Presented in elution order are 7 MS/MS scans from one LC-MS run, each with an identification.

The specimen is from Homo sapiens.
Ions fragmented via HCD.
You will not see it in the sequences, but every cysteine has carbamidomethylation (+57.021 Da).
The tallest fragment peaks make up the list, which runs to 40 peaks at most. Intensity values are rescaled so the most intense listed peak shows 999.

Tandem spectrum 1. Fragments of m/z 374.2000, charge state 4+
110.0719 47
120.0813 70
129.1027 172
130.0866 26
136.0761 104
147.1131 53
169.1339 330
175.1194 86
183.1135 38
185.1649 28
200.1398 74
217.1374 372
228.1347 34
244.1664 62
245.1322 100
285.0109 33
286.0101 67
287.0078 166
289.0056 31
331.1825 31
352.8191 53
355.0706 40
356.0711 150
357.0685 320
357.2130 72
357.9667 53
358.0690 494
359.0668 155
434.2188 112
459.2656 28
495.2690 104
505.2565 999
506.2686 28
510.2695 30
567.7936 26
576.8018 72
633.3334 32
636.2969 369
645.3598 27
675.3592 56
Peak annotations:
| m/z | ion |
|---|---|
| 129.1027 | y1-H2O |
| 495.2690 | y9^2+ |
| 136.0761 | imm. Y |
| 576.8018 | y10^2+ |
| 244.1664 | y2 |
| 147.1131 | y1 |
| 645.3598 | y6 |
| 567.7936 | y10-H2O^2+ |
| 130.0866 | y1-NH3 |
Assignment: IN(+0.98)LYTDKDTGKPK (near certain, 98%)
Modified residues: deamidation on N2; Bonds covered: 5 of 12; Taxon: Homo sapiens

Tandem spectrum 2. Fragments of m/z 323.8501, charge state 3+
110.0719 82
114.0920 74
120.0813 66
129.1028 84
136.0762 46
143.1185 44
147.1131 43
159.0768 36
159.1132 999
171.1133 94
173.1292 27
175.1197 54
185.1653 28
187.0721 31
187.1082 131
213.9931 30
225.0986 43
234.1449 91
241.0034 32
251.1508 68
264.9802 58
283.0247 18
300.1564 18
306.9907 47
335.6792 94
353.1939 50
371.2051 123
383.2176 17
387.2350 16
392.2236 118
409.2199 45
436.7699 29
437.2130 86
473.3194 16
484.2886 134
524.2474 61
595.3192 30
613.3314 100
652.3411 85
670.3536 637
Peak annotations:
| m/z | ion |
|---|---|
| 159.1132 | a2 |
| 670.3536 | y6 |
| 484.2886 | y4 |
| 187.1082 | b2 |
| 371.2051 | y3 |
| 392.2236 | y7^2+ |
| 613.3314 | y5 |
| 335.6792 | y6^2+ |
| 171.1133 | int LG |
| 234.1449 | y2 |
| 437.2130 | int GELH |
| 652.3411 | y6-H2O |
| 129.1028 | y1-H2O |
| 110.0719 | imm. H |
| 251.1508 | int LH |
| 353.1939 | y3-H2O |
| 143.1185 | int LG-CO |
| 147.1131 | y1 |
| 225.0986 | int HS |
| 159.0768 | int GE-CO |
| 187.0721 | int GE |
| 595.3192 | y5-H2O |
| 300.1564 | int LGE |
| 383.2176 | y7-H2O^2+ |
Assignment: SVLGELHSK (near certain, 99%)
Modified residues: none; Bonds covered: 7 of 8; Taxon: Homo sapiens

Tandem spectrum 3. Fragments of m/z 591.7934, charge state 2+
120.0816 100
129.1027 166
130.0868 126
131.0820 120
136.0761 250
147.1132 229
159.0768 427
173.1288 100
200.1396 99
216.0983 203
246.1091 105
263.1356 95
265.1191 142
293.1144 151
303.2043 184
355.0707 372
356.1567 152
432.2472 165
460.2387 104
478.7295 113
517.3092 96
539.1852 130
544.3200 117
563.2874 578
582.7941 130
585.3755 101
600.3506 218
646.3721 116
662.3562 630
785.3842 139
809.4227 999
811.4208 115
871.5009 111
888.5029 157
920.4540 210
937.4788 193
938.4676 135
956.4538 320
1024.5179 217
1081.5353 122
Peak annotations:
| m/z | ion |
|---|---|
| 809.4227 | y7 |
| 662.3562 | y6 |
| 563.2874 | y5 |
| 159.0768 | b2 |
| 147.1132 | y1 |
| 1024.5179 | y9 |
| 920.4540 | y8-NH3 |
| 216.0983 | int SQ |
| 937.4788 | y8 |
| 303.2043 | y3 |
| 129.1027 | y1-H2O |
| 432.2472 | y4 |
| 356.1567 | b4-H2O |
| 582.7941 | precursor-H2O^2+ |
| 130.0868 | y1-NH3 |
| 1081.5353 | y10 |
| 131.0820 | a2 |
| 246.1091 | b3 |
| 460.2387 | y8-H2O^2+ |
| 120.0816 | imm. F |
Assignment: TGSQFVMEGVK (near certain, 99%)
Modified residues: none; Bonds covered: 9 of 10; Taxon: Homo sapiens

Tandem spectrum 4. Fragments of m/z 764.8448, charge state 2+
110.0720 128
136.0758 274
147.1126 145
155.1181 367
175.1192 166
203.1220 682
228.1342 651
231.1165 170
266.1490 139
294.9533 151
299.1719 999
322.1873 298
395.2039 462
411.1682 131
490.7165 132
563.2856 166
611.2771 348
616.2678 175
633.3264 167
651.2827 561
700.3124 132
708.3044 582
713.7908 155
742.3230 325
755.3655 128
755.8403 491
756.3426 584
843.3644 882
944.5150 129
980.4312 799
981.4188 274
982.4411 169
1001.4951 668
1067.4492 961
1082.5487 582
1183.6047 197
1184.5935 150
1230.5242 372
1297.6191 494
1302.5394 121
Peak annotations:
| m/z | ion |
|---|---|
| 299.1719 | b3 |
| 1067.4492 | y9 |
| 843.3644 | y7 |
| 980.4312 | y8 |
| 228.1342 | b2 |
| 756.3426 | precursor-H2O^2+ M+1 |
| 708.3044 | y12^2+ |
| 651.2827 | y11^2+ |
| 755.8403 | precursor-H2O^2+ |
| 395.2039 | y3 |
| 1230.5242 | y10 |
| 611.2771 | y5 |
| 742.3230 | y6 |
| 136.0758 | imm. Y |
| 175.1192 | y1 |
| 490.7165 | y8^2+ |
| 110.0720 | imm. H |
Assignment: INAYSHTMSEYGR (near certain, 99%)
Modified residues: none; Bonds covered: 10 of 12; Taxon: Homo sapiens

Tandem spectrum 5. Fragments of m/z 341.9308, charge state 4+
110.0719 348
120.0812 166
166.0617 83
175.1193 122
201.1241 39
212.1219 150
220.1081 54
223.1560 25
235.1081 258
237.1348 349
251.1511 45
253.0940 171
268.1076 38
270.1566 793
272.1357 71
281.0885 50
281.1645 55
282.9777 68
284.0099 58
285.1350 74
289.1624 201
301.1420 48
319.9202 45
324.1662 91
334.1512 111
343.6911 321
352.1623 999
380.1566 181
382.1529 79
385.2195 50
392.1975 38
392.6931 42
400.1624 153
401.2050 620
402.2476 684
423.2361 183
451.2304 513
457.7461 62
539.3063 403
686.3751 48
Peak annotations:
| m/z | ion |
|---|---|
| 352.1623 | b3 |
| 270.1566 | y4^2+ |
| 402.2476 | y3 |
| 401.2050 | y6^2+ |
| 451.2304 | b4 |
| 539.3063 | y4 |
| 237.1348 | b2 |
| 110.0719 | imm. H |
| 343.6911 | y5^2+ |
| 289.1624 | y2 |
| 423.2361 | a4 |
| 253.0940 | int HD |
| 120.0812 | imm. F |
| 400.1624 | int DFH |
| 175.1193 | y1 |
| 334.1512 | b3-H2O |
| 324.1662 | a3 |
| 285.1350 | int FH |
| 272.1357 | y2-NH3 |
| 457.7461 | y7^2+ |
| 385.2195 | y3-NH3 |
| 686.3751 | y5 |
| 251.1511 | int HL |
| 392.6931 | y6-NH3^2+ |
| 392.1975 | y6-H2O^2+ |
| 223.1560 | int HL-CO |
Assignment: VHDVLDFHLNR (near certain, 99%)
Modified residues: none; Bonds covered: 9 of 10; Taxon: Homo sapiens

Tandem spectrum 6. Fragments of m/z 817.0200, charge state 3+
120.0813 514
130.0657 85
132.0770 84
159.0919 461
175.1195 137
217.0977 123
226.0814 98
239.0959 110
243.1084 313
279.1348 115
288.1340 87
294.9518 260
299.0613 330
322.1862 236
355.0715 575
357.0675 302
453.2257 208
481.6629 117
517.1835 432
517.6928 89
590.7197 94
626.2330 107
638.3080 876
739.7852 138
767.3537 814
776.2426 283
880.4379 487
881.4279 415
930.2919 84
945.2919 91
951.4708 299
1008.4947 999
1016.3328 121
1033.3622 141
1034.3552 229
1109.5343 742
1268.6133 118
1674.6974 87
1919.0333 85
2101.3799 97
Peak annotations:
| m/z | ion |
|---|---|
| 1008.4947 | y9 |
| 638.3080 | y5 |
| 767.3537 | y6 |
| 1109.5343 | y10 |
| 120.0813 | imm. F |
| 880.4379 | y7 |
| 159.0919 | imm. W |
| 951.4708 | y8 |
| 322.1862 | y2 |
| 453.2257 | y3 |
| 175.1195 | y1 |
Assignment: QGQCGSCWAFSATGALEGQMFR (very likely, 90%)
Modified residues: only the fixed ones; Bonds covered: 9 of 21; Taxon: Homo sapiens

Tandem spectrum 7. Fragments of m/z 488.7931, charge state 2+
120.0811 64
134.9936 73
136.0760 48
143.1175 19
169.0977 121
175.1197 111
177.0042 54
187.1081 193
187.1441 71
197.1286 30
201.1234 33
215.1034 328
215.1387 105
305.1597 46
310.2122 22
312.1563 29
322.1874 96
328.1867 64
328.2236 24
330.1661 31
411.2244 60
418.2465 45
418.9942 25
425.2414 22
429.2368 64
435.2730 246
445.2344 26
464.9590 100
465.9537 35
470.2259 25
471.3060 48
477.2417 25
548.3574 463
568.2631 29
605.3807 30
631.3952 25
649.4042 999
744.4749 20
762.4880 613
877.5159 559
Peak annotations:
| m/z | ion |
|---|---|
| 649.4042 | y5 |
| 762.4880 | y6 |
| 877.5159 | y7 |
| 548.3574 | y4 |
| 215.1034 | b2 |
| 435.2730 | y3 |
| 187.1081 | a2 |
| 175.1197 | y1 |
| 215.1387 | int IT |
| 322.1874 | y2 |
| 187.1441 | int IT-CO |
| 328.1867 | b3 |
| 429.2368 | b4 |
| 120.0811 | imm. F |
| 411.2244 | b4-H2O |
| 305.1597 | y2-NH3 |
| 418.2465 | y3-NH3 |
| 330.1661 | int DIT |
| 197.1286 | int IT-H2O |
| 312.1563 | int DIT-H2O |
| 631.3952 | y5-H2O |
| 328.2236 | int ITL |
| 310.2122 | int ITL-H2O |
| 744.4749 | y6-H2O |
Assignment: VDITLLFR (near certain, 99%)
Modified residues: none; Bonds covered: 7 of 7; Taxon: Homo sapiens